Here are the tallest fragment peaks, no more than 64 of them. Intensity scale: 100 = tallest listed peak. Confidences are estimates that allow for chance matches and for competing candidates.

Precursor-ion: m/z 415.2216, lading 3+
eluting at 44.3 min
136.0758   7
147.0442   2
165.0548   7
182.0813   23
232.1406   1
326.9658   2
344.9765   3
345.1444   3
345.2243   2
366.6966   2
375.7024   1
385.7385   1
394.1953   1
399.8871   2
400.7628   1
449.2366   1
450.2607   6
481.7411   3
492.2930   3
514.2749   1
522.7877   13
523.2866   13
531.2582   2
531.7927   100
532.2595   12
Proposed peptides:
  QRLKIMEYY	90%
Modifications: none; Calculated mass: 1242.6431 Da; Share of listed intensity explained: 79%; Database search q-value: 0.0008; Measured neutral mass: 1242.643 Da; Order not fixed by the main ion series: Q1-M6
Labelled peaks: 531.7927 -> b8^2, 182.0813 -> y1, 523.2866 -> b8-18^2 isotope, 522.7877 -> b8-18^2, 136.0758 -> Imm-Y, 450.2607 -> b7^2, 345.1444 -> y2, 385.7385 -> b6^2

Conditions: The sample comes from Homo sapiens. Recorded for this sample: material: CD34-enriched hematopoietic progenitor cells from mobilized blood; clinical group: benign (no hematological malignancy); extract: HLA class I peptides (W6/32 immunoaffinity); method: nano-LC-MS/MS, Orbitrap Fusion Lumos, CID, positive. Peptides analyzed as is, no protease digest. Spectra were acquired by CID fragmentation.